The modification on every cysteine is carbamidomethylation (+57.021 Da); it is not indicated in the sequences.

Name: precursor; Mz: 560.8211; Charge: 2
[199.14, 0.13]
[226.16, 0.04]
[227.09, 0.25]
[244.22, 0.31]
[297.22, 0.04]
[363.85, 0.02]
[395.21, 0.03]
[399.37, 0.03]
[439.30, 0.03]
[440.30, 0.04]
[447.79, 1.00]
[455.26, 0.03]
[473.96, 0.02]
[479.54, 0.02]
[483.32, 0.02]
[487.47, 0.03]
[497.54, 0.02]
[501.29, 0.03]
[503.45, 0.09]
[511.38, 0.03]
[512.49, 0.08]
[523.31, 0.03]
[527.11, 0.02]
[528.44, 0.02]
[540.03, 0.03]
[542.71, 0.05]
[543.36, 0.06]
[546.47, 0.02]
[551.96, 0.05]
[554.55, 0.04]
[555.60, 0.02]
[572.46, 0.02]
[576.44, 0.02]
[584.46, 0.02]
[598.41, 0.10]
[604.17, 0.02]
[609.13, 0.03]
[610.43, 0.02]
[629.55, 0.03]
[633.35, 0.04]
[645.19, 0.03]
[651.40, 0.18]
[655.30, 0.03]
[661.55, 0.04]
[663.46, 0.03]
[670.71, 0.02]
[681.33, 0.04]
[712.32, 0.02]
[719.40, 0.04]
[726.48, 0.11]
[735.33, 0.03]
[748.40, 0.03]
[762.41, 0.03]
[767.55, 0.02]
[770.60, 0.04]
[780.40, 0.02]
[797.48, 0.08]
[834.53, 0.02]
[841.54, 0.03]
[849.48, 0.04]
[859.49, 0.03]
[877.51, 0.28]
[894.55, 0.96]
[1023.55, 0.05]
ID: PEPAKSAPVPK
Assignment confidence: 0.99
Lower-ranked matches: none
Precursor mass error: -1.0 ppm; Cleavages seen: 8 of 10; Neutral mass: 1119.628 Da; Order not fixed by the main ion series: P8-V9, P10-K11
Ion assignments: 199.14 = a2+; 226.16 = y2-H2O+; 227.09 = b2+; 244.22 = y2+; 395.21 = b4+; 440.30 = y4+; 447.79 = y9++; 503.45 = y10-H2O++; 511.38 = y5+; 523.31 = b5+; 598.41 = y6+; 610.43 = b6+; 681.33 = b7+; 726.48 = y7+; 797.48 = y8+; 849.48 = a9+; 859.49 = b9-H2O+; 877.51 = b9+; 894.55 = y9+; 1023.55 = y10+

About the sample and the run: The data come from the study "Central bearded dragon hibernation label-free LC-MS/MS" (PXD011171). The analysed material came from Pogona vitticeps. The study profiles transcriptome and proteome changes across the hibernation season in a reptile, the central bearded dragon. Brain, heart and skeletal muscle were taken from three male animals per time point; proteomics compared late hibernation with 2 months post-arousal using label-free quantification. Proteolysis: trypsin. Recorded on Orbitrap Fusion Lumos. Fragment m/z values are accurate only to about 0.5.